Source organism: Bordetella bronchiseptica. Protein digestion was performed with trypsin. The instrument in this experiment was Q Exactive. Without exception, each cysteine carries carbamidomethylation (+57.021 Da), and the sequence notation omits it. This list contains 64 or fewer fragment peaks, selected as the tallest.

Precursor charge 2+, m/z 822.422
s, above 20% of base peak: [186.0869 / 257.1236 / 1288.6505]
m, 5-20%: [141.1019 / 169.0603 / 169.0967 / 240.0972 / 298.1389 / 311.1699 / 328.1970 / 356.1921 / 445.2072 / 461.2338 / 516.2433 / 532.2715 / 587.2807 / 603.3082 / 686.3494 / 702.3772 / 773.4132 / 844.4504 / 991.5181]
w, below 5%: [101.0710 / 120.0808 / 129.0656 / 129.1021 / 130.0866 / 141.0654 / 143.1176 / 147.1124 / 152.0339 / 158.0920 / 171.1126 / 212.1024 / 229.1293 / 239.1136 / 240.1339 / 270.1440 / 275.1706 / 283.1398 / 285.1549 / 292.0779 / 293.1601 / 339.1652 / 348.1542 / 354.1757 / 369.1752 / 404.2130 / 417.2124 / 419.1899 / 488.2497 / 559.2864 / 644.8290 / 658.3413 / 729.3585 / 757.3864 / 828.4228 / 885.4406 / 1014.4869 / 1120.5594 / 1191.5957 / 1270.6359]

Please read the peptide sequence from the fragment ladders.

With a charge of 2+, the precursor at m/z 822.422 amounts to 1642.829 Da as a neutral molecule.

The y ions, taken from the C-terminus, build up from water plus a proton (19.018):
y1 147.1124: +128.0946 = K
y? 275.1706: +128.0582 = a gap consistent with Q, or A + G
y? 404.2130: +129.0424 = E
y? 461.2338: +57.0208 = G
y? 532.2715: +71.0377 = A
y? 603.3082: +71.0367 = A
y? 702.3772: +99.0690 = V
y? 773.4132: +71.0360 = A
y? 844.4504: +71.0372 = A
y? 991.5181: +147.0677 = F
y? 1120.5594: +129.0413 = E
y? 1191.5957: +71.0363 = A
y? 1288.6505: +97.0548 = P
MH+ exceeds the last y ion by 355.19, corresponding to an unassigned stretch

Starting from a proton (1.007), the b series reads from the N-terminus:
b2 186.0869: +185.0796 = a gap consistent with A + N, or G + Q
b3 257.1236: +71.0367 = A
b4 356.1921: +99.0685 = V

Putting the steps together: [185.0796]AVPAEFAAVAAGE[128.0582]K. This is not a full sequence.

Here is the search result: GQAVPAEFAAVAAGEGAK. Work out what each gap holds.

- GQ: calculated 185.080, observed 185.0796
- GA: calculated 128.059, observed 128.0582
Whole peptide: calculated 1642.831 Da, measured 1642.829.

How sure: high, 99%
Peak annotations: 101.0710 is Imm-Q; 120.0808 is Imm-F; 129.0656 is int AG; 129.1021 is y1-H2O; 130.0866 is y1-NH3; 141.1019 is int PA-CO; 143.1176 is int AV-CO; 147.1124 is y1; 158.0920 is a2; 169.0603 is b2-NH3; 169.0967 is int PA; 171.1126 is int AV; 186.0869 is b2; 229.1293 is a3; 239.1136 is b3-H2O; 240.0972 is b3-NH3; 257.1236 is b3; 275.1706 is y3; 298.1389 is int PAE; 328.1970 is a4; 339.1652 is b4-NH3; 348.1542 is int AEF; 356.1921 is b4; 404.2130 is y4; 419.1899 is int AEFA; 445.2072 is int PAEF; 461.2338 is y5; 516.2433 is int PAEFA; 532.2715 is y6; 587.2807 is int PAEFAA; 603.3082 is y7; 644.8290 is y14 2+; 702.3772 is y8; 773.4132 is y9; 844.4504 is y10; 991.5181 is y11; 1120.5594 is y12; 1191.5957 is y13; 1270.6359 is y14-H2O; 1288.6505 is y14